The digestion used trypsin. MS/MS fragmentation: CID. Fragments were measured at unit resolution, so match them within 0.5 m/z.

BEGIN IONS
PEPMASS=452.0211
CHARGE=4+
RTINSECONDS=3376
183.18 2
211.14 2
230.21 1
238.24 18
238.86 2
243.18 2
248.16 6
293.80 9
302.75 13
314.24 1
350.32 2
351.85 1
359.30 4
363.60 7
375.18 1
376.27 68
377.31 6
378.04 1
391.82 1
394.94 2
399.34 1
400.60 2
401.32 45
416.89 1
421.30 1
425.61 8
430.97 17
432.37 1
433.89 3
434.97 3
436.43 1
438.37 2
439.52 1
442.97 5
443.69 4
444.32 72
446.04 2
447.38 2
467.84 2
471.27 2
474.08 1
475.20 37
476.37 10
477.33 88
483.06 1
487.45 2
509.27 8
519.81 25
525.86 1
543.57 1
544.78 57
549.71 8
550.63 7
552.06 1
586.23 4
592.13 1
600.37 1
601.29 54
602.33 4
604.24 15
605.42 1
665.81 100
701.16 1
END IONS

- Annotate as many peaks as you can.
  y2++	238.24
y3++	302.75
y1+	376.27
y1+ iso1	377.31
y2+	475.20
y2+ iso1	476.37
b5++	509.27
b6++	544.78
y3-H2O+	586.23
b7++	601.29
y3+	604.24
y3+ iso1	605.42
b8++	665.81

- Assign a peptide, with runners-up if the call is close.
  (tmt)-DK(tmt)EGEALEVK(tmt)
Confidence: very strong, 99%
Next best: n/a

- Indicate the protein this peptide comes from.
  Mitochondrial import receptor subunit TOM70 (Tomm70, Q9CZW5), residues 287 to 296; the same sequence is also encoded elsewhere (other genes: 1).

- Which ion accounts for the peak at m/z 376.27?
  m/z 376.27 is labelled y1+, which refers to the last residue (K), charge 1+.

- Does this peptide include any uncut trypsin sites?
  1, located after K2.

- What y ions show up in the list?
  y1, y2 and y3.